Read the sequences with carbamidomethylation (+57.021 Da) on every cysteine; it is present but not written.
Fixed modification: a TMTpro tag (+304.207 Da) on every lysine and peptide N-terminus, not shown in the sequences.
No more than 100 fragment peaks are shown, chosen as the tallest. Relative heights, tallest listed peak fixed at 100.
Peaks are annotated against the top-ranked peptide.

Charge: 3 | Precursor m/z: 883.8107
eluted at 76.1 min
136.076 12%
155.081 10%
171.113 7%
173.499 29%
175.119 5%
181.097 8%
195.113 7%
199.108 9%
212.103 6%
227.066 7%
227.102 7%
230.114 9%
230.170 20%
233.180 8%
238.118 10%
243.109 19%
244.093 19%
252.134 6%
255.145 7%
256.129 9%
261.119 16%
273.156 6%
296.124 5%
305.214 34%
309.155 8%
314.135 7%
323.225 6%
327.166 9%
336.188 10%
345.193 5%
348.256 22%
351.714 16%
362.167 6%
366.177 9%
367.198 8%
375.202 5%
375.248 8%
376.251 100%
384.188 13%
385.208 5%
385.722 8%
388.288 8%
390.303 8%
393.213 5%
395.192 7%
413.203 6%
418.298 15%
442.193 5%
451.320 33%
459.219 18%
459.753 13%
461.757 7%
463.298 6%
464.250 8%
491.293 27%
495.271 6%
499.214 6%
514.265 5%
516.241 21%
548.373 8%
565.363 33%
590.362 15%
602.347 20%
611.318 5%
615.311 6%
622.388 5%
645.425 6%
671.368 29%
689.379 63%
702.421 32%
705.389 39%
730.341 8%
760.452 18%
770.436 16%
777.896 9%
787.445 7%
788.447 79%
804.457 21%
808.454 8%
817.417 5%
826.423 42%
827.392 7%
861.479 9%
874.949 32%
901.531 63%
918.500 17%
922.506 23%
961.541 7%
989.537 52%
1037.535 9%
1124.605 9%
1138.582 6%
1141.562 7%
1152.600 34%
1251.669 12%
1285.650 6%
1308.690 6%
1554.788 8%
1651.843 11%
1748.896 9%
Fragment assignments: 451.32 (y1); 565.36 (y2); 702.42 (y3); 351.71 (y3^2); 922.51 (y5); 461.76 (y5^2); 1037.54 (y6); 1138.58 (y7); 1285.65 (y8); 1554.79 (y11); 777.90 (y11^2); 1651.84 (y12); 826.42 (y12^2); 1748.90 (y13); 874.95 (y13^2); 376.25 (b1); 602.35 (b3); 689.38 (b4); 788.45 (b5); 901.53 (b6); 817.42 (y12-H2O^2); 671.37 (b4-H2O); 770.44 (b5-H2O); 348.26 (a1); 760.45 (a5); 171.11 (int(PT-CO)); 181.10 (int(PT-H2O)); 195.11 (int(PP)); 199.11 (int(PT)); 227.10 (int(PE)); 296.12 (int(PES-H2O)); 314.14 (int(PES)); 367.20 (int(PPTA)); 393.21 (int(PPPT)); 413.20 (int(PESV)); 464.25 (int(PPPTA)); 514.27 (int(PPTAF)); 611.32 (int(PPPTAF)); 615.31 (int(PPTAFT)); 136.08 (Y immonium); 305.21 (tag ion)
Peptide matches:
  APESVLPPPTAFTDGYHNK, probability 0.99
Precursor error: +0.3 ppm
Explained intensity: 54%
Cleavages seen: 14 of 18
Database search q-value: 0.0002
Observed mass: 2648.410 Da
Stretches of unproven order: P2-E3, P9-A11, G15-Y16

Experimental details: The sample was prepared from Rattus norvegicus. Conditions of this sample: material: whole brain. The protease here was trypsin. Instrument: Orbitrap Fusion; fragmentation: HCD.